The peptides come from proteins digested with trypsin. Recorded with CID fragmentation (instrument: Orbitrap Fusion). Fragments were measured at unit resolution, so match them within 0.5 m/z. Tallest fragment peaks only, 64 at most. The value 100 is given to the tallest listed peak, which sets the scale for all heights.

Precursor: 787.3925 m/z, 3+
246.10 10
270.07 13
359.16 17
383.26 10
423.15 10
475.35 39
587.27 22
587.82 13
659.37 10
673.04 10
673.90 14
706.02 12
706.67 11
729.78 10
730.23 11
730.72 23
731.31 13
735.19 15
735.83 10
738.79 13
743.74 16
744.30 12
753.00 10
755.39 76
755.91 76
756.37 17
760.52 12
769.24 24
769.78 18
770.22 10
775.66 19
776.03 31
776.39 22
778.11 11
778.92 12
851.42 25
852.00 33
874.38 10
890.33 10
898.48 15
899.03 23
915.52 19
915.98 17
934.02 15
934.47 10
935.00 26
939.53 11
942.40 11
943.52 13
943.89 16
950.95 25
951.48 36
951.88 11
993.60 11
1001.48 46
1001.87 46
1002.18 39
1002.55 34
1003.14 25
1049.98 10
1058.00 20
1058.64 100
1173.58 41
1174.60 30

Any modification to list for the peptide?
The answer is no.

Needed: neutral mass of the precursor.
By the relation M = (m/z − 1.00728) × 3, M is 2359.156 Da.

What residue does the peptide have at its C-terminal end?
Lysine, K.

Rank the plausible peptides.
NMLTAQGREDQNQNTAISIQK
Assignment confidence: 99%

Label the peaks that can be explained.
475.35 y4, 760.52 y7, 874.38 y8, 915.52 y16²⁺, 951.48 y17²⁺, 1001.87 y18²⁺, 1058.00 y19²⁺, 706.02 y19³⁺, 246.10 b2, 359.16 b3, 943.52 b17²⁺, 659.37 y6 or b6, 851.42 b15²⁺ or y15²⁺